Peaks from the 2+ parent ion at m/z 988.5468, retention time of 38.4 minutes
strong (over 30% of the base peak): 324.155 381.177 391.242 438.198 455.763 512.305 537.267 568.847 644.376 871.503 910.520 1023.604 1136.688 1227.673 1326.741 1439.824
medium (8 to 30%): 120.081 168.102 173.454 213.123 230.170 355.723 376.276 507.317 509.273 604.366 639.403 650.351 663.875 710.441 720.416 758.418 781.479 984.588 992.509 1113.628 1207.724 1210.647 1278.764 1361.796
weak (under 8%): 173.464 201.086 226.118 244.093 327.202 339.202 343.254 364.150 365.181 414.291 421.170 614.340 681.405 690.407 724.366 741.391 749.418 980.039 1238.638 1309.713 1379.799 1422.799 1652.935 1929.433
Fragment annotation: imm. F at 120.081, internal AGP at 226.118, intact tag at 230.170, b1 at 343.254, b2 at 414.291, b5 at 639.403, b6 at 710.441, b7 at 781.479, b8 at 910.520, precursor-NH3^2 at 980.039, b9 at 1023.604, b10 at 1136.688, b11 at 1207.724, b12 at 1278.764, b13-H2O at 1361.796, b13 at 1379.799
Likeliest peptide: [+229.1629]-LAGPAAAELLAATVSTGFS [high, 99%]
Modifications: a TMT 6/10/11-plex tag on the N-terminus
Elemental formula: C86[13C]4H147N20[15N]O28
Monoisotopic mass: 1975.0829 Da
Precursor mass error: -1.9 ppm
Matched intensity: 23%
Cleavages seen: 11 of 18
Protein: Protein MENT (MENT, Q9BUN1)
Residues: 77-95
Cleavage: one end was not made by the enzyme

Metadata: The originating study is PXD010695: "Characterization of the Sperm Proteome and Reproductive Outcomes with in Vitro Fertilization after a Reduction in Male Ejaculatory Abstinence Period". Sample species: Homo sapiens. The sample: material: sperm from semen; clinical group: normal. Enzymatic digestion was performed using trypsin. Mass spectrometer Orbitrap Fusion, fragmentation HCD.